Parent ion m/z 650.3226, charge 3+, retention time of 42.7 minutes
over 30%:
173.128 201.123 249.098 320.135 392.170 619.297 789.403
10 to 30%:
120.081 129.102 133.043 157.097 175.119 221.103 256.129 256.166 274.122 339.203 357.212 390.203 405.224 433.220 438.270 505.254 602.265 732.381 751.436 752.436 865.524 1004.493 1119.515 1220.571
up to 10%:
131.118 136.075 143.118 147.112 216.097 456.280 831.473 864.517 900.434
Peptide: SIVGVLC[Carbamidomethyl]TDSQGLNLGC[Carbamidomethyl]R (0.99)
Theoretical neutral mass: 1947.9506 Da; Error: -2.4 ppm; Explained intensity: 67%; Bond coverage: 12 of 17; Protein match: Ragulator complex protein LAMTOR5 (LAMTOR5, O43504); Protein positions: 17-34; Residues the ladder does not order: S1-I2, V3-G4, L6-C7, S10-Q11, G16-C17
Explained peaks: 175.119 = y1, 392.170 = y3, 505.254 = y4, 619.297 = y5, 732.381 = y6, 789.403 = y7, 1004.493 = y9, 1119.515 = y10, 1220.571 = y11, 201.123 = b2, 357.212 = b4, 456.280 = b5, 602.265 = y5-NH3, 900.434 = y8-NH3, 339.203 = b4-H2O, 438.270 = b5-H2O, 173.128 = a2, 129.102 = internal VG-CO, 157.097 = internal VG, 216.097 = internal SQ, 256.166 = internal VGV, 274.122 = internal LC[Carbamidomethyl], 133.043 = imm C(cam)

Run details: Sample species: Homo sapiens. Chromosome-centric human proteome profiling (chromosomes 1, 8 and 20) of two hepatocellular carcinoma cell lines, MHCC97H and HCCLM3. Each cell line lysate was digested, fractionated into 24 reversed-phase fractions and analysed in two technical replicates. Conditions of this sample: run type: fraction series; strain: HCCLM3; material: cells; health: hepatocellular carcinoma; method: Q Exactive, data-dependent LC-MS/MS. The method of fragmentation was HCD.